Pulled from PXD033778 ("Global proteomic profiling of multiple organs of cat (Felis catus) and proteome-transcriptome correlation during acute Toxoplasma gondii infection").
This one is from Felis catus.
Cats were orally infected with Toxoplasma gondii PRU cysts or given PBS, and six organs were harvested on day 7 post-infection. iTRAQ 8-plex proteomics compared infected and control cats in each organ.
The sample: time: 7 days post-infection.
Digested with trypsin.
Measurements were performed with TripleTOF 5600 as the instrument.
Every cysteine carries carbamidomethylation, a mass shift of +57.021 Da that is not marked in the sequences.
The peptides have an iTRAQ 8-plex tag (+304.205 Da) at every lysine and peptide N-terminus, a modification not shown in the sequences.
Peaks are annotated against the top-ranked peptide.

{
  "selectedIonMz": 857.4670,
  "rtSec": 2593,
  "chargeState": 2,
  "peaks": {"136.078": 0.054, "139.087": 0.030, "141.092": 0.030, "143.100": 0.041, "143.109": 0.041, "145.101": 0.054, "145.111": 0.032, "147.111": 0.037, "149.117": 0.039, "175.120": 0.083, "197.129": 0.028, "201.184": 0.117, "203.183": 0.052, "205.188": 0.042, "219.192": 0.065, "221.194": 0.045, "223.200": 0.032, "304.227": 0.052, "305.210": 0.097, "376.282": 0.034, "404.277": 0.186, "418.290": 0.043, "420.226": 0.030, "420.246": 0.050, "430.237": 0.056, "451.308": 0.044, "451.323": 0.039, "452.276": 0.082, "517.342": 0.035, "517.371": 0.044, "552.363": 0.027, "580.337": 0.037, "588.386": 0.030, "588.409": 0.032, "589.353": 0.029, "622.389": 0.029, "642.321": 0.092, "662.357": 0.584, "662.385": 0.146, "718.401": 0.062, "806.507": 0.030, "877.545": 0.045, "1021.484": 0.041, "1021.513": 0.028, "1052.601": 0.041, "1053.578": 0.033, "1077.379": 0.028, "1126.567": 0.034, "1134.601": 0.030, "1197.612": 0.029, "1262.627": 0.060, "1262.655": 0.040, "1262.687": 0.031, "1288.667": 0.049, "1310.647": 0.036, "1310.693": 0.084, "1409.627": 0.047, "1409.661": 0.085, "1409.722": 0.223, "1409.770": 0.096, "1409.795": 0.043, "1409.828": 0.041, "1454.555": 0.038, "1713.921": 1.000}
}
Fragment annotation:
mz,ion
175.12,y(1)
662.36,y(6)
1126.57,y(10)
1197.61,y(11)
1310.69,y(12)
404.28,b(1)
517.37,b(2)
588.41,b(3)
1052.60,b(7)
376.28,a(1)
136.08,imm(Y)
Assignment: VLATTFDPYLGGR, probability 90%
Modifications: only the fixed ones
Formula: C72[13C]7H124N19[15N]O22
Theoretical neutral mass: 1712.9404 Da
Error: -12.2 ppm
Bond coverage: 5 of 12
From protein: Heat shock protein family A (Hsp70) member 4 like (HSPA4L, A0ABI7XGG8)
Residues: 352-364
Taxon: Felis catus